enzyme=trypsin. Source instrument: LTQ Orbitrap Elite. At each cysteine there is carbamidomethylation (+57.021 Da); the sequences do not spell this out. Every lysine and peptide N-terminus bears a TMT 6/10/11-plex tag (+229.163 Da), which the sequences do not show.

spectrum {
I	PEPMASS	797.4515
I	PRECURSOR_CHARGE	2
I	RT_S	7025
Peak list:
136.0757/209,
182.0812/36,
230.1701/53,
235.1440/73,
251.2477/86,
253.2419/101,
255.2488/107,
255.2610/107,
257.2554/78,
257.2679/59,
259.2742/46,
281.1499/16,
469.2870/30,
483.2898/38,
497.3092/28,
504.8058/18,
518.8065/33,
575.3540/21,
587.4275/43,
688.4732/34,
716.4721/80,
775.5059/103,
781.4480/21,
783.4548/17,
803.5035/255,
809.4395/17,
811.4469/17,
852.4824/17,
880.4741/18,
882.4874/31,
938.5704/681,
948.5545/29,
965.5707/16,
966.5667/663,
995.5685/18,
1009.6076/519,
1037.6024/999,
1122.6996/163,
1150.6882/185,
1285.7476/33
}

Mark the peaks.
y1 +Y 182.0812, y2 +V 281.1499, b1 +K 587.4275, b2 +E 716.4721, b3 +S 803.5035, b4 +Y 966.5667, b5 +A 1037.6024, b6 +I 1150.6882, b4-H2O 948.5545, a2 688.4732, a3 775.5059, a4 938.5704, a5 1009.6076, a6 1122.6996, immonium Y 136.0757, cleaved tag 230.1701

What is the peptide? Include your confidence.
#1 KESYAIYVY	99%

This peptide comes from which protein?
Si:ch1073-159d7.6 (A0A3Q2DQ42), residues 34 to 42 (not unique: other genes encoding it, 4).

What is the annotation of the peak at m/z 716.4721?
m/z 716.4721: b2, the first 2 residues (KE), charge 1+.

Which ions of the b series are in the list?
b1, b2, b3, b4, b5 and b6.